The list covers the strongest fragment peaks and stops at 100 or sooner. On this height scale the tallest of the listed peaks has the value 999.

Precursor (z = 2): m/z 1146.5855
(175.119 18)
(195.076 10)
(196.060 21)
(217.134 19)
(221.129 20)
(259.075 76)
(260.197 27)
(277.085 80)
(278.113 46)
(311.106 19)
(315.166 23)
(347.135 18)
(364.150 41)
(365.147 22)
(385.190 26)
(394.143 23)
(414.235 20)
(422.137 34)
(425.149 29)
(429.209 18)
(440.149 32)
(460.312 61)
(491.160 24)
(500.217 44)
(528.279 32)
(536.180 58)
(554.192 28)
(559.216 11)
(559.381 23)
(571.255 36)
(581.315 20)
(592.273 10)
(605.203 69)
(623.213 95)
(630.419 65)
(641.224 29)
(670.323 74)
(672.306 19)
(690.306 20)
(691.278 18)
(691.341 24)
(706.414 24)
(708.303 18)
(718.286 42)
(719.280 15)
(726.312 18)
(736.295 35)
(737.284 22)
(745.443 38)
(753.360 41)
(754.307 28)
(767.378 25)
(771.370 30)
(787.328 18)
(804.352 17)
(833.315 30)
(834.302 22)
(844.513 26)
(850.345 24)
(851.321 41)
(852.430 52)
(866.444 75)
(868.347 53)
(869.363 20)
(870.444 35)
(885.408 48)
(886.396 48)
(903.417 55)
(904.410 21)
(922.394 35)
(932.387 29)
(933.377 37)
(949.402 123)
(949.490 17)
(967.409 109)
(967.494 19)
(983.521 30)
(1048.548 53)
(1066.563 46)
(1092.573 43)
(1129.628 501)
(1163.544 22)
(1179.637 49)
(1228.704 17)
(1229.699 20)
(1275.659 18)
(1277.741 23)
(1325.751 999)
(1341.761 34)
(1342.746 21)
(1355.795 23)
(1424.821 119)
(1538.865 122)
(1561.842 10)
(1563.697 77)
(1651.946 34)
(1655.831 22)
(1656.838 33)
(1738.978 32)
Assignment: EM[+15.9949]YNSLNVPVPGMVDAVTVLK - confident, 99%
Modified residues: oxidation on M2
Error: +1.0 ppm
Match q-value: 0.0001
Protein: Allophycocyanin subunit alpha-B (apcD, P72870)
Protein positions: 114-134
Taxon: Synechocystis sp.
Stretches of unproven order: E1-M2, P11-M13, T18-V19, L20-K21
Interpreted peaks: b(2)-H2O = 259.075 | y(2) = 260.197 | b(2) = 277.085 | internal YN = 278.113 | internal M[+15.9949]Y = 311.106 | internal NSL = 315.166 | internal YNS-H2O = 347.135 | internal YNS = 365.147 | internal VPGM = 385.190 | internal SLNV = 414.235 | b(3)-H2O = 422.137 | internal M[+15.9949]YN = 425.149 | internal NSLN = 429.209 | b(3) = 440.149 | y(4) = 460.312 | internal PGMVD = 500.217 | b(4)-H2O = 536.180 | b(4) = 554.192 | y(5) = 559.381 | internal PGMVDA = 571.255 | internal PVPGMV = 581.315 | b(5)-H2O = 623.213 | y(6) = 630.419 | b(5) = 641.224 | b(6)-CH4SO = 690.306 | a(6) = 726.312 | b(6)-H2O = 736.295 | b(6)-NH3 = 737.284 | y(7) = 745.443 | b(6) = 754.307 | b(7)-CH4SO = 804.352 | y(8) = 844.513 | b(7)-H2O = 850.345 | b(7)-NH3 = 851.321 | b(7) = 868.347 | b(8)-CH4SO = 903.417 | b(8)-H2O = 949.402 | y(11) = 1129.628 | b(10) = 1163.544 | y(12) = 1228.704 | y(12) 13C = 1229.699 | y(13) = 1325.751 | y(14) = 1424.821 | y(15) = 1538.865 | y(16) = 1651.946 | y(17) = 1738.978

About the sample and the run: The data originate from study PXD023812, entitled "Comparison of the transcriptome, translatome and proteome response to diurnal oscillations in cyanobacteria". The sample was taken from Synechocystis sp. PCC 6803 substr. GT-I. Recorded for this sample: strain: PCC 6803 substrain GT-I; material: cells; medium: BG-11; setting: turbidostat photobioreactor, artificial day-night light regime, 7% CO2. Protease used: trypsin. Measured on Q Exactive HF (HCD).